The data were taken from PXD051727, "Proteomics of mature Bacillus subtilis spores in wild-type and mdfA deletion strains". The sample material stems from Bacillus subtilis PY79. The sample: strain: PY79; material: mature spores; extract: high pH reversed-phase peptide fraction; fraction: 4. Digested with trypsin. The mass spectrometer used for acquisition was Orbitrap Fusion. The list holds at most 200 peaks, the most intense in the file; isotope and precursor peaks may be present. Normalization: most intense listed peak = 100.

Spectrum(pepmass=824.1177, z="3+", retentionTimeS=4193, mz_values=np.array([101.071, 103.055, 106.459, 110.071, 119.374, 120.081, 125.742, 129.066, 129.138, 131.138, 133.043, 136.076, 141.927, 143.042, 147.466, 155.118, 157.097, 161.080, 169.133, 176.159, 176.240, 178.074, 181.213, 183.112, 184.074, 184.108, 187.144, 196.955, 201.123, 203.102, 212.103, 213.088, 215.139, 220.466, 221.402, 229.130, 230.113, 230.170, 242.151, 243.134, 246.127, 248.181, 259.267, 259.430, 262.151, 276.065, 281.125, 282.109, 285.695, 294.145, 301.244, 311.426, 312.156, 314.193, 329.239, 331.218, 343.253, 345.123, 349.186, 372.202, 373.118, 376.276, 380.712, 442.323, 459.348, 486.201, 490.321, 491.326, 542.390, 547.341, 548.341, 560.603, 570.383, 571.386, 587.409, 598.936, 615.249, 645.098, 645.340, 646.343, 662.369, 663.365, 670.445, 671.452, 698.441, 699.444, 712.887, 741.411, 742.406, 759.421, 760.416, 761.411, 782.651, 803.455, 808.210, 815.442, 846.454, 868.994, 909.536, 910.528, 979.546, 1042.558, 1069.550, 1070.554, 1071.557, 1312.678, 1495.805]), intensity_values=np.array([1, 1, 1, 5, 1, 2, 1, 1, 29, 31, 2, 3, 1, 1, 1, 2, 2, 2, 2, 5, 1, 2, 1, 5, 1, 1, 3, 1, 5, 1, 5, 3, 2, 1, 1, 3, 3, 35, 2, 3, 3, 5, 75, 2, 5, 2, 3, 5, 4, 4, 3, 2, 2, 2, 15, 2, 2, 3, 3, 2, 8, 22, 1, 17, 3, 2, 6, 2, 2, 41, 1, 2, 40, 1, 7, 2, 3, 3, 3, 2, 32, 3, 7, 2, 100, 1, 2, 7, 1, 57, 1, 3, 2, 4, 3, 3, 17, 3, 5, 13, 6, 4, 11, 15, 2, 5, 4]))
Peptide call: [TMT6plex]-VLQQPNC[Carbamidomethyl]LEVTISPN[Deamidated]GNK[TMT6plex], probability 99%
Elemental formula: C101[13C]8H182N26[15N]2O34S | Theoretical neutral mass: 2469.3303 Da | Precursor mass error: +0.4 ppm | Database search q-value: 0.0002 | From protein: Spore coat protein E (cotE, P14016) | Location: 107-124 | Observed mass: 2469.331 Da | Residues whose order the peaks leave open: P5-N6, C7-I12
Annotated peaks: 101.071 is Imm-Q, 129.138 is reporter, 131.138 is reporter, 133.043 is Imm-C(cam), 183.112 is int. VT-H2O, 184.108 is int. PN-CO, 187.144 is int. TI-CO, 201.123 is int. VT, 212.103 is int. PN, 213.088 is int. PN[Deamidated], 215.139 is int. TI, 230.170 is cleaved tag, 242.151 is int. LQ, 243.134 is int. LE, 301.244 is a1, 329.239 is b1, 376.276 is y1, 442.323 is b2, 490.321 is y2, 491.326 is y2+i, 542.390 is a3, 547.341 is y3, 548.341 is y3+i, 570.383 is b3, 571.386 is b3+i, 645.340 is y4-NH3, 646.343 is y4-NH3+i, 662.369 is y4, 670.445 is a4, 671.452 is a4+i, 698.441 is b4, 699.444 is b4+i, 759.421 is y5, 846.454 is y6, 909.536 is b6